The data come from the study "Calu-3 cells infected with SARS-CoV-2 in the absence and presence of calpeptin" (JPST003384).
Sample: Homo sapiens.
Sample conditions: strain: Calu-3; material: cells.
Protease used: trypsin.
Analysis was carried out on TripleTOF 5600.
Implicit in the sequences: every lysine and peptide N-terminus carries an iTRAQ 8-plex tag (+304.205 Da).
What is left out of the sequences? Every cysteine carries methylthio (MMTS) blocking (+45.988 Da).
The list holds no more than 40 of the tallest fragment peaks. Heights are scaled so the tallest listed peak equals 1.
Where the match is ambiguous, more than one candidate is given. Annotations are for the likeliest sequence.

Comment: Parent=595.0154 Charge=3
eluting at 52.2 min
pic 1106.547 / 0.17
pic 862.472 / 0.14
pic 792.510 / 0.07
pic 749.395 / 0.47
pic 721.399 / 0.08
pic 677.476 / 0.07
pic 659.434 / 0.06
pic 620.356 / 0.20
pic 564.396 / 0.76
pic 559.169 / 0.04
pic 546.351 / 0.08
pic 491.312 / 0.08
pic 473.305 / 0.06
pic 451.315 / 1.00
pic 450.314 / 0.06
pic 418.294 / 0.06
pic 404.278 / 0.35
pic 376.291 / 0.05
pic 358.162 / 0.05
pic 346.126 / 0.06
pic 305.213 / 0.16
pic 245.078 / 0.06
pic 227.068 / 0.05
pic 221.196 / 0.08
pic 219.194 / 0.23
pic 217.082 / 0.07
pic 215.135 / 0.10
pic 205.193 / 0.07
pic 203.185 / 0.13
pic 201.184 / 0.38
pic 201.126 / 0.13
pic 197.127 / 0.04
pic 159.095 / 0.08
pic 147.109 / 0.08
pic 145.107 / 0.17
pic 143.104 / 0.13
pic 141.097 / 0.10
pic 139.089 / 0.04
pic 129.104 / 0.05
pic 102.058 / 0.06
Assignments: 451.32 is y1; 564.40 is y2; 677.48 is y3; 792.51 is y4; 404.28 is b1; 491.31 is b2; 620.36 is b3; 749.40 is b4; 862.47 is b5; 1106.55 is b7; 473.31 is b2-H2O; 376.29 is a1; 721.40 is a4; 217.08 is internal SE; 245.08 is internal ED; 305.21 is cleaved tag
Top candidate: VSEEIEDIIK
Confidence: near certain, 99%
Mods: only the fixed ones
Molecular formula: C65[13C]14H135N17[15N]2O26
Order not fixed by the main ion series: none